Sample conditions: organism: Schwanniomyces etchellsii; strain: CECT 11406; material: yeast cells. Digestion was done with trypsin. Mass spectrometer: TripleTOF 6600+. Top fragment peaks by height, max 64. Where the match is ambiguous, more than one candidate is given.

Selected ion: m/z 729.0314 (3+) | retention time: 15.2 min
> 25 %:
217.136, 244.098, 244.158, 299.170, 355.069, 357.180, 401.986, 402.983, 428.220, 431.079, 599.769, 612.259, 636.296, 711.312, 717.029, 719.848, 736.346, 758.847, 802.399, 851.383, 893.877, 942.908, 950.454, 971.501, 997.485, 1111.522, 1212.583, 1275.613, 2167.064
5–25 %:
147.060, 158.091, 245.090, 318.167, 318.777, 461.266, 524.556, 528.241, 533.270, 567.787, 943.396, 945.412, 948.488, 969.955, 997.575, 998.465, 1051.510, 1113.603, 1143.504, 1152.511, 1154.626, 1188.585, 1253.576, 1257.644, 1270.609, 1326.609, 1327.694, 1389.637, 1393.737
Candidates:
1. ENLALKQEAHTVDFNHYR 90%
Modified residues: none | Monoisotopic mass: 2184.0712 Da | Matched intensity: 22% | Cleavages seen: 8 of 17 | Neutral mass: 2184.072 Da
Labelled peaks: y1-17 = 158.091, internal NLA = 299.170, b3 = 357.180, b4 = 428.220, y5 = 736.346, y12(2+) = 758.847, y6 = 851.383, y7 = 950.454, y16(2+) = 971.501, b17-17(2+) = 997.485, y8 = 1051.510